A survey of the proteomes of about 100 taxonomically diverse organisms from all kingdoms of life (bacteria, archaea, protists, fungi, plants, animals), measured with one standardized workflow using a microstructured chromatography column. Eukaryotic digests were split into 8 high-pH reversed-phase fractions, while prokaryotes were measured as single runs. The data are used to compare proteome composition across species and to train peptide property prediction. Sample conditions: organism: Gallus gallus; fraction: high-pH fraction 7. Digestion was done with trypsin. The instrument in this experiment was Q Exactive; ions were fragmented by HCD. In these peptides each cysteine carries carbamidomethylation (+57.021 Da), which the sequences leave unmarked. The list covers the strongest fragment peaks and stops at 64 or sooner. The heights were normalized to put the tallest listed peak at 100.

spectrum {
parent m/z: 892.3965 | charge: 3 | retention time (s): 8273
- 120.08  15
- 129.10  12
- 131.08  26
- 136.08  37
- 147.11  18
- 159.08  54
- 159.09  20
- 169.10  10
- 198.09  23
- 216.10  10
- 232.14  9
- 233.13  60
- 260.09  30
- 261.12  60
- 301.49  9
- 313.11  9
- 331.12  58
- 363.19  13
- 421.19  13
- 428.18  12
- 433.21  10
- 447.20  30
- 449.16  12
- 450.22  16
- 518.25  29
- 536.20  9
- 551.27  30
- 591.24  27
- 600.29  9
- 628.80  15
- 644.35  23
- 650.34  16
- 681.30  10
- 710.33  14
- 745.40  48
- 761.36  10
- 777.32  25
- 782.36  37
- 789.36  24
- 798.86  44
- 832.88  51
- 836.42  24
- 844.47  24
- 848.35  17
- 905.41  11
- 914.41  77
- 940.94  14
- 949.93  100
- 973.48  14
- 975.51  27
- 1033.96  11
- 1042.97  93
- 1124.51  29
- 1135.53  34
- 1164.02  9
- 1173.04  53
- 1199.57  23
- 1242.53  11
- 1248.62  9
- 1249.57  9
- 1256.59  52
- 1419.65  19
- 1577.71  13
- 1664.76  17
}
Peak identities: y(1)-H2O (129.10) | a(2) (131.08) | immonium Y (136.08) | y(1) (147.11) | b(2) (159.08) | immonium W (159.09) | b(3)-H2O (198.09) | b(3) (216.10) | internal PY-CO (233.13) | internal SGD (260.09) | internal PY (261.12) | b(4)-H2O (313.11) | b(4) (331.12) | y(3) (363.19) | internal YWA (421.19) | b(5) (428.18) | internal PYW (447.20) | y(4) (450.22) | y(5) (551.27) | b(6) (591.24) | y(10) 2+ (600.29) | y(11) 2+ (628.80) | y(6) (650.34) | y(12) 2+ (710.33) | b(7) (777.32) | y(14) 2+ (789.36) | y(15) 2+ (832.88) | y(7) (836.42) | b(8) (848.35) | y(16)-H2O 2+ (905.41) | y(16) 2+ (914.41) | y(17)-H2O 2+ (940.94) | y(17) 2+ (949.93) | y(8) (973.48) | y(18)-H2O 2+ (1033.96) | y(18) 2+ (1042.97) | y(19) 2+ (1124.51) | y(20)-H2O 2+ (1164.02) | y(20) 2+ (1173.04) | y(10) (1199.57) | y(11) (1256.59) | y(12) (1419.65) | y(14) (1577.71) | y(15) (1664.76)
Putative IDs:
  ASGDPYWAYSGTYGPEHWVTSSEK, almost certain, 99%
Modified residues: none
Calculated monoisotopic mass: 2674.1612 Da
Cleavages seen: 19 of 23
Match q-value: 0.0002
From protein: Receptor-type tyrosine-protein phosphatase gamma (PTPRG, A0A8V0ZH43)
Taxon: Gallus gallus
Order not shown by the fragments: A1-S2, G11-T12, P15-E16, S22-E23